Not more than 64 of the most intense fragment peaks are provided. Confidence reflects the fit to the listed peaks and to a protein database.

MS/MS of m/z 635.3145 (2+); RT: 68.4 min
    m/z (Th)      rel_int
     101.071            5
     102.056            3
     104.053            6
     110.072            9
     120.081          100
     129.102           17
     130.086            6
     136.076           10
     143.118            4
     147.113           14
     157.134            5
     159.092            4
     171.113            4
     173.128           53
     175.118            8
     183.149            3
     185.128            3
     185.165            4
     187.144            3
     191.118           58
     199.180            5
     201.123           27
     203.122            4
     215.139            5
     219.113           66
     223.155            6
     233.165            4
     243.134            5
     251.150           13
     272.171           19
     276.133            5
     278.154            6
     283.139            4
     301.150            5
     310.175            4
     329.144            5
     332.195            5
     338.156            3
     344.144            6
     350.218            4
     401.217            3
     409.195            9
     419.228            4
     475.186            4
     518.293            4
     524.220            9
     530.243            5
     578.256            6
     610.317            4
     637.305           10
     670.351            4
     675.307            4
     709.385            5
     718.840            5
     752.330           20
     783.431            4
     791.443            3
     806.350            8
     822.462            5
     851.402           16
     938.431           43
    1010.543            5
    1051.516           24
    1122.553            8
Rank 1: FALSVDLDMMK
Conf.: very strong, 99%
PTMs: none
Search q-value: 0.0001
Protein match: Guanine deaminase (PSYICH_LOCUS10509, A0A9P0GC71)
Organism: Psylliodes chrysocephalus
What each peak is:
immonium M	104.053
immonium F	120.081
y1-H2O	129.102
y1-NH3	130.086
y1	147.113
internal AL-CO	157.134
internal LS-CO	173.128
internal AL	185.128
a2	191.118
internal LS	201.123
b2	219.113
y2	278.154
b3	332.195
internal DLD	344.144
b4-H2O	401.217
y3	409.195
b4	419.228
internal DLDM	475.186
b5	518.293
y4	524.220
y5	637.305
y6	752.330
y7	851.402
y8	938.431
y9	1051.516
y10	1122.553

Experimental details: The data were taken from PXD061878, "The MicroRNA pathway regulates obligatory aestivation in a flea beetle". Sample from Psylliodes chrysocephalus. Experimental condition: material: whole body, adult females (pool of 4). The peptides come from proteins digested with trypsin. Instrument used: Q Exactive. Fragmentation used: HCD.